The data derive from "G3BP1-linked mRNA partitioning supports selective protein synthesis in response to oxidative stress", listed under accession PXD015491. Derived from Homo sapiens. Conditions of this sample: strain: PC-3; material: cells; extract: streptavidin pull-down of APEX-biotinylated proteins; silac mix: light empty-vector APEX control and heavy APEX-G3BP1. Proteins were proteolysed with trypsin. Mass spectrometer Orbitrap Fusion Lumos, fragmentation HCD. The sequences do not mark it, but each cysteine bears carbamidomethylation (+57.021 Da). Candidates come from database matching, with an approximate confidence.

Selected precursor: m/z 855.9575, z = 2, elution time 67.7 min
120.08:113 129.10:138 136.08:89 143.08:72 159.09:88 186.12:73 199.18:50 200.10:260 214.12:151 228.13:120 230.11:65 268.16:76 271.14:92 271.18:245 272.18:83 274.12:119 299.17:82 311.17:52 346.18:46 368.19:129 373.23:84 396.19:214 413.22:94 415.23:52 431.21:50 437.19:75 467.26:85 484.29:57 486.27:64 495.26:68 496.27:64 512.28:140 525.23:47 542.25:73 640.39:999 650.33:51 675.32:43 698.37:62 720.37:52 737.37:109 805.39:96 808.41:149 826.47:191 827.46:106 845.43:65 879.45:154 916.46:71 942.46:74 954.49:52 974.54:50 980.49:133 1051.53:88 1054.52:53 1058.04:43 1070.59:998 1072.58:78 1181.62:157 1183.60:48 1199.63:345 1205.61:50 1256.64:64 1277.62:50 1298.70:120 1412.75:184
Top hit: AAGVNVEPFWPGLFAK[+8.0142], probability 99%
Modifications: a heavy SILAC label on K16
Elemental formula: C77[13C]6H119N17[15N]2O20
Monoisotopic mass: 1709.9021 Da
Error: -1.0 ppm
Intensity explained: 66%
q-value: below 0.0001
Taxon: Homo sapiens
Order not shown by the fragments: P8-F9, P11-L13, F14-K16
Fragment ions: 373.23 [y3], 640.39 [y6], 826.47 [y7], 1070.59 [y9], 1199.63 [y10], 1298.70 [y11], 1412.75 [y12], 143.08 [b2], 200.10 [b3], 299.17 [b4], 413.22 [b5], 512.28 [b6], 1181.62 [y10-18], 698.37 [y12-17(2+)], 396.19 [b5-17], 495.26 [b6-17], 720.37 [b8-18], 271.18 [a4], 484.29 [a6], 186.12 [int. VN-28], 214.12 [int. VN], 228.13 [int. AGV], 268.16 [int. PGL], 271.14 [int. GVN], 415.23 [int. PGLF], 431.21 [int. PFW], 486.27 [int. PGLFA], 120.08 [Imm-F], 159.09 [Imm-W]